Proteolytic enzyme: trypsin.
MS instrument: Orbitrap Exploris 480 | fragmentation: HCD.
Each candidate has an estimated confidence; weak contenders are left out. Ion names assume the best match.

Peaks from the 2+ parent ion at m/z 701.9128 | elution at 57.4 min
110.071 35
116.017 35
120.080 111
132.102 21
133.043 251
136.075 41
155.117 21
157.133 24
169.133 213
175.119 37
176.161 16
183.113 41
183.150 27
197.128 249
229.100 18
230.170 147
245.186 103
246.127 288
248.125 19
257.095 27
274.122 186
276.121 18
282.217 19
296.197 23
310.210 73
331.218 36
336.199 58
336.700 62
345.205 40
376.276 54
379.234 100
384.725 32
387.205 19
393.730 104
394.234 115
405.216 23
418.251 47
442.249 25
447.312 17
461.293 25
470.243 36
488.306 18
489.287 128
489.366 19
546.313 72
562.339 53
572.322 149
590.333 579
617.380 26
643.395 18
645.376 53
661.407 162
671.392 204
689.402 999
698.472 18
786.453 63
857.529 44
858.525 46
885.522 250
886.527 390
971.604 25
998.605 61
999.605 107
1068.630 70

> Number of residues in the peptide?
The peptide is 11 residues long.

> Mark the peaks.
{"y1+ +L": 132.102, "y2+ +L": 245.186, "y3+ +C[+57.0215]": 405.216, "b1+ +[+229.1629]-T": 331.218, "b2+ +S": 418.251, "b3+ +A": 489.287, "b4+ +T": 590.333, "b5+ +V": 689.402, "b6+ +P": 786.453, "b7+ +V": 885.522, "b8+ +L": 998.605, "y3-H2O+": 387.205, "b4-H2O+": 572.322, "b5-H2O+": 671.392, "a3+": 461.293, "a4+": 562.339, "a5+": 661.407, "a7+": 857.529, "internal VP-CO": 169.133, "internal VP": 197.128, "internal LC[+57.0215]-CO": 246.127, "internal LC[+57.0215]": 274.122, "internal VPV": 296.197, "internal PVL": 310.210, "internal PVLC[+57.0215]": 470.243, "C(cam) immonium": 133.043, "tag ion": 230.170, "a7+ 13C": 858.525}

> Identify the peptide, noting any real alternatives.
{"[+229.1629]-TSATVPVLC[+57.0215]LL": "99%"}

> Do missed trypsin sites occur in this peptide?
No missed sites.

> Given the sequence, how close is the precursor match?
The calculated value is m/z 701.9125, and the resulting error is +0.4 ppm.

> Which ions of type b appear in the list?
b1, b2, b3, b4, b5, b6, b7 and b8.